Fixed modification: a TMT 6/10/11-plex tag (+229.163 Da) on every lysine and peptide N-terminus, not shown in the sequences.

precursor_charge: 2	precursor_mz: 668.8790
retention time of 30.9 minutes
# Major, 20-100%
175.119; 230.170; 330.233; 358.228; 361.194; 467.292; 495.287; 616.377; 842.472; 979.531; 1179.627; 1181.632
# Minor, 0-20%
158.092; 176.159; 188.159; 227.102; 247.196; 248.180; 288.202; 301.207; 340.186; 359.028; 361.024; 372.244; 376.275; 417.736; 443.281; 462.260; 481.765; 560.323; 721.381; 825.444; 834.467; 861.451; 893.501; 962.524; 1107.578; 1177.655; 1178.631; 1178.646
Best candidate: QHPELQSLR
Confidence: 99%
Molecular formula: C55[13C]4H98N17[15N]O17
Bond coverage: 7 of 8
Source protein: Atlastin (atl, Q9VC57)
Position in protein: 221-229
Protein's organism: Drosophila melanogaster
Neutral mass: 1335.743 Da
Order taken from the database: P3-E4
Peak assignments: [(175.12, "y1 +R"), (288.20, "y2 +L"), (616.38, "y5 +LQS"), (842.47, "y7 +PE"), (979.53, "y8 +H"), (358.23, "b1 +Q"), (495.29, "b2 +H"), (721.38, "b4 +PE"), (361.19, "b4^2"), (834.47, "b5 +L"), (417.74, "b5^2"), (962.52, "b6 +Q"), (481.77, "b6^2"), (158.09, "y1-NH3"), (825.44, "y7-NH3"), (330.23, "a1"), (467.29, "a2"), (227.10, "internal PE"), (340.19, "internal PEL"), (230.17, "whole tag")]

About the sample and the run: This sample is of Drosophila melanogaster origin. Conditions of this sample: run type: fraction series; strain: w1118; material: thorax (skeletal muscle), male; mixed conditions: age 1 week and 8 weeks; fraction: 10. The peptides come from proteins digested with trypsin. Tandem mass spectra were obtained on Orbitrap Fusion by means of HCD fragmentation.